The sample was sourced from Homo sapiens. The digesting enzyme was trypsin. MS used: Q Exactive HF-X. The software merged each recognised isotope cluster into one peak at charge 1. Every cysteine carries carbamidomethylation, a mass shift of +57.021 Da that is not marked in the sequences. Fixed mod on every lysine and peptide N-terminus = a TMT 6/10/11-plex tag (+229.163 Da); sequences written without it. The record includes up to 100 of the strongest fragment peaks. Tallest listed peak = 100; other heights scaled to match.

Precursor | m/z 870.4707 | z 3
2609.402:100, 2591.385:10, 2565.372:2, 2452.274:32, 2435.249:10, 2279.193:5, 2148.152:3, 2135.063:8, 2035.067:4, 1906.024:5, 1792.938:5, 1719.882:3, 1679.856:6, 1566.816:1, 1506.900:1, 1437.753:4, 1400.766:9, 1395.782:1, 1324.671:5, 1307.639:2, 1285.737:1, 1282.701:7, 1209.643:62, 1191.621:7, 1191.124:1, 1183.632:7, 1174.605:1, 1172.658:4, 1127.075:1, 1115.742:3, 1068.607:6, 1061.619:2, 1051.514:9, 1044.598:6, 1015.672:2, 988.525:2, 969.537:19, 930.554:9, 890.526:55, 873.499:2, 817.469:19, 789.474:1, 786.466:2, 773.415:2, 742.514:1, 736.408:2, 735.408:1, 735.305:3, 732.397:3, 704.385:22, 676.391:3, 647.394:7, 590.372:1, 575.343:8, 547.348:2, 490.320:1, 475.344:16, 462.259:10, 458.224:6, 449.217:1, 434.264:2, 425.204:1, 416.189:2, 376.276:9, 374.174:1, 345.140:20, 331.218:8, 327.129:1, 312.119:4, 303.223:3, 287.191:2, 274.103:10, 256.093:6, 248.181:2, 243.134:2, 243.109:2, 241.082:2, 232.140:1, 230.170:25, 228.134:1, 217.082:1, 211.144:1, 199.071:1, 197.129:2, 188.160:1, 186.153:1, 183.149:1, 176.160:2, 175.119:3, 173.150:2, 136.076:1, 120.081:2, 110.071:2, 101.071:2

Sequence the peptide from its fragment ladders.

The precursor sits at m/z 870.4707 with charge 3+, so the neutral mass is 2608.390 Da.

y series from the C-terminal end, starting value H2O + H+ (19.018):
y1 376.276: +357.258 = K(+229.16)
y2 475.344: +99.068 = V
y3 590.372: +115.028 = D
y4 647.394: +57.022 = G
y6 890.526: +243.132 = a gap (could be R + S, in either order)
y ion 1209.643: +319.117 = residues left unassigned
y ion 1324.671: +115.028 = D
y ion 1437.753: +113.082 = L/I
y ion 1679.856: +242.103 = a gap (could be N + Q, in either order)
y ion 1792.938: +113.082 = L/I
y ion 1906.024: +113.086 = L/I
y ion 2035.067: +129.043 = E
y ion 2148.152: +113.085 = L/I
y ion 2279.193: +131.041 = M
Subtracting the last y ion from MH+: 330.20 = T with the terminal +229.16

b series read N-terminus first; origin at a proton (1.007):
b1 331.218: +330.211 = T with the terminal +229.16
b2 462.259: +131.041 = M
b3 575.343: +113.084 = L/I
b4 704.385: +129.042 = E
b5 817.469: +113.084 = L/I
b6 930.554: +113.085 = L/I
b7 1044.598: +114.044 = N
b8 1172.658: +128.060 = Q
b9 1285.737: +113.079 = L/I
b10 1400.766: +115.029 = D
b ion 1719.882: +319.116 = residues left unassigned
b ion 2135.063: +415.181 = residues left unassigned
Delta mass, final b ion to full peptide (MH+ minus water): 456.32 = a gap (could be K(+229.16) + V, in either order)

Together the steps give TMLELLNQLD<gap 319.116><gap 243.132>GDVK, with each open stretch written as its mass. L = Leu or Ile.

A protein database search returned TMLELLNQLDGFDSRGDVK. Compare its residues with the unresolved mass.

- GFD: calculated 319.117, observed 319.116
- SR: calculated 243.133, observed 243.132
Its calculated mass is 2608.394 Da, and the precursor gives 2608.390.

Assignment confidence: very strong, 99%
What each peak is:
2609.402  prec
1209.643  y9
890.526  y6
230.170  whole tag
704.385  b4
817.469  b5
475.344  y2
462.259  b2
930.554  b6
376.276  y1
1400.766  b10
331.218  b1
2135.063  b17
575.343  b3
647.394  y4
1679.856  y13
1044.598  b7
1792.938  y14
1324.671  y10
1906.024  y15
2279.193  y18
2035.067  y16
1172.658  b8
1437.753  y11
303.223  a1
2148.152  y17
1719.882  b13
676.391  a4
434.264  a2
243.134  internal-LE
120.081  imm(F)
873.499  y6-NH3
547.348  a3
243.109  internal-NQ
416.189  internal-DSRG
786.466  y5-NH3
1307.639  y10-NH3
988.525  y7-NH3
101.071  imm(Q)
789.474  a5
590.372  y3
1285.737  b9
374.174  internal-MLE
228.134  internal-LN